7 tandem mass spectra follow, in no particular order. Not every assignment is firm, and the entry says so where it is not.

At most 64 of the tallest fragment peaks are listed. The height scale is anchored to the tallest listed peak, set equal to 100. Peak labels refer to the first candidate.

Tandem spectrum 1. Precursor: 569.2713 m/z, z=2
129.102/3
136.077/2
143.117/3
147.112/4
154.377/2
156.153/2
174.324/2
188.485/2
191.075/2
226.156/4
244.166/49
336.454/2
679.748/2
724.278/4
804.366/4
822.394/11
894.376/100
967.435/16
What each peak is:
| m/z | ion |
|---|---|
| 147.112 | y1+ |
| 244.166 | y2+ |
| 894.376 | b7+ |
| 129.102 | y1-H2O+ |
| 226.156 | y2-H2O+ |
Matches:
- SDRQMFEPK, fair, 65%
- another sequence or form, speculative, 35%

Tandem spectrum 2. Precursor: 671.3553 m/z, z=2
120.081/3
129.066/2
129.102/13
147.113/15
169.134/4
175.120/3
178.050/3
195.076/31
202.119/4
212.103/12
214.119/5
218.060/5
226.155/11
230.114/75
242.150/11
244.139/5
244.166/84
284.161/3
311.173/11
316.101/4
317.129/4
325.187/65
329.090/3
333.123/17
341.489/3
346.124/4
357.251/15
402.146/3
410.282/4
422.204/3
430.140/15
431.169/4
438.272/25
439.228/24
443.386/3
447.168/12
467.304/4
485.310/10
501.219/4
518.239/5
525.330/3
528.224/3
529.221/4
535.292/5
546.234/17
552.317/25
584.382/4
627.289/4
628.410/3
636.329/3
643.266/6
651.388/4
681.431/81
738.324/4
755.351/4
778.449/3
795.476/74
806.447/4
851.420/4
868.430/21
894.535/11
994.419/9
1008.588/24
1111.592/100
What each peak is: no assignments
Matches: none found

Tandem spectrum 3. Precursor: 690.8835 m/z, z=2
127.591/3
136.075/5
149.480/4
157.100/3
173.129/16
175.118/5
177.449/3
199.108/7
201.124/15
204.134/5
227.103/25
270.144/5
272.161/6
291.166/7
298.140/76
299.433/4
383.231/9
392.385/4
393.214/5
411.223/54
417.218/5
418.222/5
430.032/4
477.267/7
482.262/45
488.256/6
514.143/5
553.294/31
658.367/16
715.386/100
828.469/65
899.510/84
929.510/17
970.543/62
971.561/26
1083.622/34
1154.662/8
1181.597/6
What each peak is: no assignments
Matches: unassigned

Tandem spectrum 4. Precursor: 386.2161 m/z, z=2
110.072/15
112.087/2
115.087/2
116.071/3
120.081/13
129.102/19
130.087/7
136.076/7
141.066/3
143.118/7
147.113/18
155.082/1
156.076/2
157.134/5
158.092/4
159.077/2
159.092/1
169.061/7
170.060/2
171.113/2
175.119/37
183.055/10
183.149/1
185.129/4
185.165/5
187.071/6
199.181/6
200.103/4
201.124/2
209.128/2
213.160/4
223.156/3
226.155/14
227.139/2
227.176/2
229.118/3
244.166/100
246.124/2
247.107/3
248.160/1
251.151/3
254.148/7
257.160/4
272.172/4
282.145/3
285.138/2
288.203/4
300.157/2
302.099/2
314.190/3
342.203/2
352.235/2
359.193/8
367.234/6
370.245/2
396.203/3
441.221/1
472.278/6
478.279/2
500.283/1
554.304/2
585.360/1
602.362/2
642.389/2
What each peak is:
| m/z | ion |
|---|---|
| 147.113 | y1+ |
| 244.166 | y2+ |
| 359.193 | y3+ |
| 472.278 | y4+ |
| 585.360 | y5+ |
| 642.389 | y6+ |
| 187.071 | b2+ |
| 300.157 | b3+ |
| 129.102 | y1-H2O+ |
| 130.087 | y1-NH3+ |
| 226.155 | y2-H2O+ |
| 227.139 | y2-NH3+ |
| 169.061 | b2-H2O+ |
| 282.145 | b3-H2O+ |
| 159.077 | a2+ |
| 342.203 | internal-LID |
Matches:
- EGLIDPK, good, 95%

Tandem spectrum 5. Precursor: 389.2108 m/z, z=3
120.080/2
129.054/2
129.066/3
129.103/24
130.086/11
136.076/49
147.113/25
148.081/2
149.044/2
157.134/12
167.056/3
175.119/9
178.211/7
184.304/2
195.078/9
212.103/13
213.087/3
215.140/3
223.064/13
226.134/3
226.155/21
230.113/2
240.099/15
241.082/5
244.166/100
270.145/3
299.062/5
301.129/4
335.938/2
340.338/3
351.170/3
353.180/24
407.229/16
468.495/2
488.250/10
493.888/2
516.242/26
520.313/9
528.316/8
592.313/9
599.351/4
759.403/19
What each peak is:
| m/z | ion |
|---|---|
| 147.113 | y1+ |
| 244.166 | y2+ |
| 407.229 | y3+ |
| 129.103 | b2++ |
| 759.403 | b6+ |
| 130.086 | y1-NH3+ |
| 226.155 | y2-H2O+ |
| 301.129 | internal-HY |
| 120.080 | F immonium |
| 136.076 | Y immonium |
Matches:
- KKSMFHYPK, tentative, 50%
- another sequence or form, tentative, 50%

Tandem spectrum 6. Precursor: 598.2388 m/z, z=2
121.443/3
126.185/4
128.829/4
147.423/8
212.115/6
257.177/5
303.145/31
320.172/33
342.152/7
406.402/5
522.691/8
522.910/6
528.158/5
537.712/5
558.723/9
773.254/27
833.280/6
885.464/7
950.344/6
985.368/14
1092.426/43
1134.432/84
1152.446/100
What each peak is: no assignments
Matches: not identified

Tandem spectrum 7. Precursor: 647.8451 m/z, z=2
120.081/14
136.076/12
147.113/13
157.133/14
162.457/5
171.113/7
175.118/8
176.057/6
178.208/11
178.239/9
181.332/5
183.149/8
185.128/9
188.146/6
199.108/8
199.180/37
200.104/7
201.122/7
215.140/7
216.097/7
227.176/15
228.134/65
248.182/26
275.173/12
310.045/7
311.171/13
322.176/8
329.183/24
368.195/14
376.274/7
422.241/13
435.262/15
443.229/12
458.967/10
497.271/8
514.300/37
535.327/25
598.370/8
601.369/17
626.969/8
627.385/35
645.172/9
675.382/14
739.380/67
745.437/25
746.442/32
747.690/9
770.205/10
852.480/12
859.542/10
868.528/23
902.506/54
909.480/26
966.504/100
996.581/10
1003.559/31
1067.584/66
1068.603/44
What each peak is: no assignments
Matches: unassigned

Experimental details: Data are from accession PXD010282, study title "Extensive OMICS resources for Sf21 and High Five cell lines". Organisms in this study: Spodoptera frugiperda and Trichoplusia ni. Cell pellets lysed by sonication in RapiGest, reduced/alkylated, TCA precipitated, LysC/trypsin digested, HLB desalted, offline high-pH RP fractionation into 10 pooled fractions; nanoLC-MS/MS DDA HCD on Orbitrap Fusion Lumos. Proteolysis was carried out with trypsin. Multiply charged fragments may be listed at their singly charged m/z, since the data were charge-deconvoluted.